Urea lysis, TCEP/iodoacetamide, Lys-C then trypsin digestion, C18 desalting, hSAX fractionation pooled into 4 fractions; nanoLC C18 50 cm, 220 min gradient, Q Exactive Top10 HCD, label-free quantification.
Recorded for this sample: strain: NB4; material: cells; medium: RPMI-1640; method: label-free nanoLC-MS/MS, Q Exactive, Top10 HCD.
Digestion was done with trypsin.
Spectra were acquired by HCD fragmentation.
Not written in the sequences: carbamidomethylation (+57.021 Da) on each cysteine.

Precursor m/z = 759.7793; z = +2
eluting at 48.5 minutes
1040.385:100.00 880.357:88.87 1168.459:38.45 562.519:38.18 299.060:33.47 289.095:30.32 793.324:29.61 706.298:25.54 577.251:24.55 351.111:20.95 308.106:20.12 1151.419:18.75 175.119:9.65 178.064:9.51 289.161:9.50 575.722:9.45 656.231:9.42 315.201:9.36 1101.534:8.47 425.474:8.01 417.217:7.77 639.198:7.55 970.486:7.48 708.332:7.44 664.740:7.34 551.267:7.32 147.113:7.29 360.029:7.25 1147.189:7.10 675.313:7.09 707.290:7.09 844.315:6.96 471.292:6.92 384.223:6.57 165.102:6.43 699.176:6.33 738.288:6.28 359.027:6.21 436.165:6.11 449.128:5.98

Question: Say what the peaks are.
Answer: {"175.119": "y1", "289.161": "y2", "417.217": "y3", "577.251": "y4", "706.298": "y5", "793.324": "y6", "880.357": "y7", "1040.385": "y8", "664.740": "y10 2+", "351.111": "b2", "639.198": "b4", "1151.419": "y9-NH3", "575.722": "y9-H2O 2+", "656.231": "y10-NH3 2+", "289.095": "internal CQ", "449.128": "internal CQC"}

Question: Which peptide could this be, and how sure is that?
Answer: (carb)-FCQCSSECQNR - 99%

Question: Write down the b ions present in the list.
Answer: b2 and b4.